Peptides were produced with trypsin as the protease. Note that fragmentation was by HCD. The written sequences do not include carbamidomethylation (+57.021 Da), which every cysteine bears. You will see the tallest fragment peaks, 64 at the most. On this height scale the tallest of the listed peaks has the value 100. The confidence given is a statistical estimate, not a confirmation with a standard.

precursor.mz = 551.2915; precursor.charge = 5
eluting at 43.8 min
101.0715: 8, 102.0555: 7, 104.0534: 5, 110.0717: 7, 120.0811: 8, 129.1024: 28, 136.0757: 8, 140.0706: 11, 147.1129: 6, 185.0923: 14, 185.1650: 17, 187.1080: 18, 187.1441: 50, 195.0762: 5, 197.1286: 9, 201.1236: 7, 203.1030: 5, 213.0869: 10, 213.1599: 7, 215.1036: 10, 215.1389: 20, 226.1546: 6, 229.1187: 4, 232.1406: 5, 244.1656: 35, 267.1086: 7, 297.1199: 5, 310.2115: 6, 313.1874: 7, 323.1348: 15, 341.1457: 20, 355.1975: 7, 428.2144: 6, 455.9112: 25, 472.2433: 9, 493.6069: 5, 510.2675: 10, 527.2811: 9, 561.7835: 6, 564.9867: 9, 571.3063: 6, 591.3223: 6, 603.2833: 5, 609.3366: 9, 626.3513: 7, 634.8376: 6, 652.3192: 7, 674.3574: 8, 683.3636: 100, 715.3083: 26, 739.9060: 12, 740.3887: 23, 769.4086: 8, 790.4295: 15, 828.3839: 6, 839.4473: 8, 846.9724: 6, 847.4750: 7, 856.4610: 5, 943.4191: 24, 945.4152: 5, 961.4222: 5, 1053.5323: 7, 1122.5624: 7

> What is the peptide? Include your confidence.
- ETQMKDLDVITIPSKDVVMVHEPK (confidence 99%)

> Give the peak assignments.
y12^2+: 683.3636
IT-CO internal: 187.1441
y2: 244.1656
y1-H2O: 129.1024
b6-H2O: 715.3083
y12^3+: 455.9112
b8-H2O: 943.4191
IT internal: 215.1389
b3-H2O: 341.1457
y3^2+: 187.1080
VI-CO internal: 185.1650
y14^2+: 790.4295
PS internal: 185.0923
y13^2+: 739.9060
y4: 510.2675
b2-H2O: 213.0869
DV internal: 215.1036
PSKDV internal: 527.2811
IT-H2O internal: 197.1286
y15^3+: 564.9867
y5: 609.3366
KDLD internal: 472.2433
y7: 839.4473
Q immonium: 101.0715
y12-H2O^2+: 674.3574
PSK internal: 313.1874
HE internal: 267.1086
DL-CO internal: 201.1236
y9: 1053.5323
y3-H2O: 355.1975
y15^2+ M+1: 847.4750
a1: 102.0555
PSKDVV internal: 626.3513
H immonium: 110.0717
VI internal: 213.1599
y11^2+: 634.8376
y15^2+: 846.9724
y10^2+: 591.3223
PSKD internal: 428.2144
y2-H2O: 226.1546
y1: 147.1129
a2: 203.1030
M immonium: 104.0534
b8: 961.4222
y13^3+: 493.6069
DL internal: 229.1187